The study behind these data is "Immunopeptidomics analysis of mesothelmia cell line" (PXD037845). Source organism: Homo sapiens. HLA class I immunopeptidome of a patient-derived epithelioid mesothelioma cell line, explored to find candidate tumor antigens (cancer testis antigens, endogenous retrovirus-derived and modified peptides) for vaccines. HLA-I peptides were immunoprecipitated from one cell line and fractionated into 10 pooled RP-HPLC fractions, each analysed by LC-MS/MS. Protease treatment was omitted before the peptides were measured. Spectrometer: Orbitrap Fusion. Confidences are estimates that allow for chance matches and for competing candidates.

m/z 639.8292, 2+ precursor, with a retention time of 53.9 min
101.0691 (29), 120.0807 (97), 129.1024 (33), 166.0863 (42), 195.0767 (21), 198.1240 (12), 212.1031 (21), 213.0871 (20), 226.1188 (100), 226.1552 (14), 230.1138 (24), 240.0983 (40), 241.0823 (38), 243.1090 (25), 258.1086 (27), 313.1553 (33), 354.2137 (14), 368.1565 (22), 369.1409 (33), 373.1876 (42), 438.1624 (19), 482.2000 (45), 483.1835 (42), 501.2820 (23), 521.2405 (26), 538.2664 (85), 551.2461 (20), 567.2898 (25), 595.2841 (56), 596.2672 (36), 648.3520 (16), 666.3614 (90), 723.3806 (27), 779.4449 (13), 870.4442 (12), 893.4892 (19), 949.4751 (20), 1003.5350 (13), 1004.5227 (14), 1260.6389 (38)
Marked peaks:
  101.0691 a1
  120.0807 immonium F
  166.0863 y1
  198.1240 internal-PQ-CO
  226.1188 internal-PQ
  226.1552 internal-KP
  230.1138 a2
  240.0983 b2-H2O
  241.0823 b2-NH3
  243.1090 internal-QN
  258.1086 b2
  313.1553 y2
  354.2137 internal-KPQ
  368.1565 b3-H2O
  369.1409 b3-NH3
  373.1876 internal-PQF
  482.2000 b4-H2O
  483.1835 b4-NH3
  501.2820 internal-KPQF
  521.2405 y4-NH3
  538.2664 y4
  567.2898 y9-NH3(2+)
  595.2841 b5-H2O
  596.2672 b5-NH3
  666.3614 y5
  723.3806 b6-H2O
  779.4449 y6
  893.4892 y7
  949.4751 b8-NH3
  1004.5227 y8-NH3
Likeliest peptide: QEQNIKPQFF
Match confidence: very high, 99%
PTMs: none | Calculated mass: 1277.6404 Da | Error: +2.7 ppm | Share of listed intensity explained: 84% | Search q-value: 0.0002 | Protein's organism: Homo sapiens | Measured neutral mass: 1277.644 Da | Order not fixed by the main ion series: Q1-E2, P7-Q8